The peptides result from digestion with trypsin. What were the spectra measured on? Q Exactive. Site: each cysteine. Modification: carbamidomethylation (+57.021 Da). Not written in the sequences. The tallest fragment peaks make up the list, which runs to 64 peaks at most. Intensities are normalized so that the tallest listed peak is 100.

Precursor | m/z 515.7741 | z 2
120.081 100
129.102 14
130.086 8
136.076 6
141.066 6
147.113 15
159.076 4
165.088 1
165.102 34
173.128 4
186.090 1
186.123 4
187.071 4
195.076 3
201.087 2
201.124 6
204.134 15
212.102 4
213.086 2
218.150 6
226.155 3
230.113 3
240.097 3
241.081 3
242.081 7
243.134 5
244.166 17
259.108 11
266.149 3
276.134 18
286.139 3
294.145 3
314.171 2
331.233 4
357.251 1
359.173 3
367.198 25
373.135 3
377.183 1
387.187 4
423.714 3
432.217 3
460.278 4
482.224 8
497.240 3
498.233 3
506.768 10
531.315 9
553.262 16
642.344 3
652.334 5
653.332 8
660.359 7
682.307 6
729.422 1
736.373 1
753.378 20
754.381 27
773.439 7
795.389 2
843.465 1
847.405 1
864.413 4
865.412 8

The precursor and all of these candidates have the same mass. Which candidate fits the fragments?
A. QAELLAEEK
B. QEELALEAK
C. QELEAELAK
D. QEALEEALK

The answer is C.

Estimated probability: 0.99
What each peak is: 129.102 [y1-H2O], 130.086 [y1-NH3], 147.113 [y1], 201.124 [y2-NH3], 218.150 [y2], 230.113 [a2], 240.097 [b2-H2O], 241.081 [b2-NH3], 314.171 [internal-LEA], 331.233 [y3], 460.278 [y4], 482.224 [b4-H2O], 506.768 [precursor-H2O++], 531.315 [y5], 553.262 [b5-H2O], 642.344 [y6-H2O], 660.359 [y6], 682.307 [b6-H2O], 773.439 [y7], 795.389 [b7-H2O]